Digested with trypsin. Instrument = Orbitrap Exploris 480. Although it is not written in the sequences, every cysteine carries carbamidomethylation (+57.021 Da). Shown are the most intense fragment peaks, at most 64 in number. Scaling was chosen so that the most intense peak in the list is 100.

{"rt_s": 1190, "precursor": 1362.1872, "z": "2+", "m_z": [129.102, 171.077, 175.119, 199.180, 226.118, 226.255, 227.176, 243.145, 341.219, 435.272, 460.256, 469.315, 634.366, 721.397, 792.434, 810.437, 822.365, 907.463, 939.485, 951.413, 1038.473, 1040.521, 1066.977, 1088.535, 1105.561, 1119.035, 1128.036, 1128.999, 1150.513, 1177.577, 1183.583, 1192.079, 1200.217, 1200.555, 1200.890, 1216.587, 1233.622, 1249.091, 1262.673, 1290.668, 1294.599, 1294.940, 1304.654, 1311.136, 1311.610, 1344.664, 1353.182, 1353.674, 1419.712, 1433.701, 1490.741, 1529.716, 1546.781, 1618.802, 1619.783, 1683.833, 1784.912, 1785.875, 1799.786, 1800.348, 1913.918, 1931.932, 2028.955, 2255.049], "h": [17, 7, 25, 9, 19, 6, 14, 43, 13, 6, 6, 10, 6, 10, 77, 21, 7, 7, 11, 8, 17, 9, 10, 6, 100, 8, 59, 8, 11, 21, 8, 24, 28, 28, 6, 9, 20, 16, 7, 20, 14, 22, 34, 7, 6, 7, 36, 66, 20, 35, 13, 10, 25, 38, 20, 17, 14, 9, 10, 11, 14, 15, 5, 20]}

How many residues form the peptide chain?
Residue count: 24.

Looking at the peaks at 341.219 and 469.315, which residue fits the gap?
The two peaks differ by 128.096; this matches lysine (K), residue mass 128.095.

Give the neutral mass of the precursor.
The neutral mass is 2722.360 Da, from (m/z − 1.00728) × 2.

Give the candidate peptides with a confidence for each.
ILNKPEDETHLEAQPTDASAQFIR (confidence 99%)

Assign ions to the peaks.
* 175.119 = y1
* 199.180 = a2
* 226.118 = internal QP
* 227.176 = b2
* 243.145 = internal NK
* 341.219 = b3
* 435.272 = y3
* 460.256 = internal AQFI
* 469.315 = b4
* 634.366 = y5
* 721.397 = y6
* 792.434 = y7
* 810.437 = b7
* 907.463 = y8
* 939.485 = b8
* 1040.521 = b9
* 1088.535 = y10-NH3
* 1105.561 = y10
* 1119.035 = y20-H2O++
* 1128.036 = y20++
* 1177.577 = b10
* 1192.079 = y21++
* 1216.587 = y11-NH3
* 1233.622 = y11
* 1249.091 = y22++
* 1262.673 = a11
* 1290.668 = b11
* 1304.654 = y12
* 1353.182 = precursor-H2O++
* 1353.674 = precursor-NH3++
* 1419.712 = b12
* 1433.701 = y13
* 1490.741 = b13
* 1546.781 = y14
* 1618.802 = b14
* 1683.833 = y15
* 1784.912 = y16
* 1913.918 = y17
* 1931.932 = b17
* 2028.955 = y18
* 2255.049 = y20

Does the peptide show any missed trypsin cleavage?
There are none.

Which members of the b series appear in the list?
b2, b3, b4, b7, b8, b9, b10, b11, b12, b13, b14 and b17.

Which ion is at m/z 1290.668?
That peak, m/z 1290.668, is b11: the first 11 residues (ILNKPEDETHL), charge 1+.

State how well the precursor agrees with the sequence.
By calculation the m/z is 1362.1854, which means an error of +1.3 ppm.